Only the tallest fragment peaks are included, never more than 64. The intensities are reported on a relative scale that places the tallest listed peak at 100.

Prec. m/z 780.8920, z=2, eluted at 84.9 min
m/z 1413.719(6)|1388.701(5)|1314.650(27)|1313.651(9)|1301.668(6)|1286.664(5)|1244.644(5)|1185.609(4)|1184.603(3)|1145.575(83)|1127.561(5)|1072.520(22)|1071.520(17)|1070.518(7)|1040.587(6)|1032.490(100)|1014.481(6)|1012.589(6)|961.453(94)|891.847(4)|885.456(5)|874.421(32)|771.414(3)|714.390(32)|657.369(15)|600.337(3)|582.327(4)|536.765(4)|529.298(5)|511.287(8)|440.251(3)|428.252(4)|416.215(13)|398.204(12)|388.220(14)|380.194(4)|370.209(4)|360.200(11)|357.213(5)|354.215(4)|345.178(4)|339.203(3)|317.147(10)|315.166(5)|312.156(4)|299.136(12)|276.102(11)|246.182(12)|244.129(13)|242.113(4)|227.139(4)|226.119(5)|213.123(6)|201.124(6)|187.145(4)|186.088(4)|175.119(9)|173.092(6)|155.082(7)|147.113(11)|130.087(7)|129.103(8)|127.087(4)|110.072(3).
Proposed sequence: ATSGVLASC[Carbamidomethyl]GPSLGGAR
How sure: high, 90%
Close rivals: none close
Mods: carbamidomethylation on C9; Formula: C63H109N21O23S; Precursor error: -2.0 ppm; Bonds covered: 11 of 16; Protein: Keratin, type II cuticular Hb4 (KRT84, Q9NSB2); Position in protein: 522-538; Neutral mass: 1559.769 Da; Order not shown by the fragments: A1-T2, P11-L13, G14-A16
Fragment assignments: 175.119 y1+, 360.200 y4+, 657.369 y7+, 714.390 y8+, 874.421 y9+, 961.453 y10+, 1032.490 y11+, 1145.575 y12+, 1244.644 y13+, 1301.668 y14+, 1388.701 y15+, 173.092 b2+, 317.147 b4+, 416.215 b5+, 529.298 b6+, 600.337 b7+, 1014.481 y11-H2O+, 1127.561 y12-H2O+, 155.082 b2-H2O+, 242.113 b3-H2O+, 299.136 b4-H2O+, 398.204 b5-H2O+, 511.287 b6-H2O+, 582.327 b7-H2O+, 388.220 a5+, 186.088 int GGA, 201.124 int SL, 226.119 int SGV-H2O, 244.129 int SGV, 315.166 int SLGG, 345.178 int TSGV, 357.213 int SGVL

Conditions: Source organism: Homo sapiens. Experimental condition: material: stimulated saliva; extract: LysC and trypsin digest; method: nano-LC C18 reversed phase, Q Exactive HF, top12 DDA HCD. Fragment ions were generated by HCD.